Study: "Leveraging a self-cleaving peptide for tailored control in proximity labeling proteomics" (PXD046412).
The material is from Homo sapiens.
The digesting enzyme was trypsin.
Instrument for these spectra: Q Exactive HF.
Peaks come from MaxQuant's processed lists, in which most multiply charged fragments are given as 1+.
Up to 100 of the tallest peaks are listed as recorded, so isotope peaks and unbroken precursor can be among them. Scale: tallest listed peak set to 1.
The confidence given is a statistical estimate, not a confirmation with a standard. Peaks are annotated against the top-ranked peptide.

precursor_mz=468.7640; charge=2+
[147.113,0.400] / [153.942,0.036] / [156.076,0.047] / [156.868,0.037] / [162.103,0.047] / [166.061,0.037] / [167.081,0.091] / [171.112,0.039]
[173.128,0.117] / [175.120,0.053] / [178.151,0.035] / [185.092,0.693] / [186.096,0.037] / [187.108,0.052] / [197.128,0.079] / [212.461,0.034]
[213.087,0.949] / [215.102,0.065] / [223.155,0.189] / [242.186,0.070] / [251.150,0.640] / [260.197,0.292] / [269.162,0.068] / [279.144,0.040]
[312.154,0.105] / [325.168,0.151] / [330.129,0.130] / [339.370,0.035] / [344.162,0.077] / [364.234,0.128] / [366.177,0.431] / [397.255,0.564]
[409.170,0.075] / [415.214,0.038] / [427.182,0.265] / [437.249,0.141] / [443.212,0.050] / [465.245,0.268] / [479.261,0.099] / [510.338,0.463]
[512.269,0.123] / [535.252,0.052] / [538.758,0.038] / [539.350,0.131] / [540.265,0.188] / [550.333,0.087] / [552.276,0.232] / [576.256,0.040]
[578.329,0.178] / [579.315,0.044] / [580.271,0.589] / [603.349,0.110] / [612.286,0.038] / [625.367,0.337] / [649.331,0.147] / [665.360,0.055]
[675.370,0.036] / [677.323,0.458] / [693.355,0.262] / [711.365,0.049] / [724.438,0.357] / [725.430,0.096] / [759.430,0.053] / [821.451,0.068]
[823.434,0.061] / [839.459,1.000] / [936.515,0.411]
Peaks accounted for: {"147.113": "y1", "185.092": "a2", "186.096": "a2 isotope", "187.108": "int(DV-CO)", "213.087": "b2", "215.102": "int(DV)", "223.155": "int(LH-CO)", "242.186": "y2-H2O", "251.150": "int(LH)", "260.197": "y2", "312.154": "b3", "330.129": "int(DVD)", "364.234": "int(LHL)", "366.177": "int(DLH)", "397.255": "y3", "409.170": "b4-H2O", "427.182": "b4", "443.212": "int(DVDL)", "465.245": "int(VDLH)", "479.261": "int(DLHL)", "510.338": "y4", "512.269": "a5", "540.265": "b5", "625.367": "y5", "649.331": "a6", "677.323": "b6", "724.438": "y6", "821.451": "y7-H2O", "839.459": "y7", "936.515": "precursor"}
Sequence: PDVDLHLK, 0.90
Monoisotopic mass: 935.5076 Da; Intensity explained: 73%; Taxon: Homo sapiens; Observed mass: 935.513 Da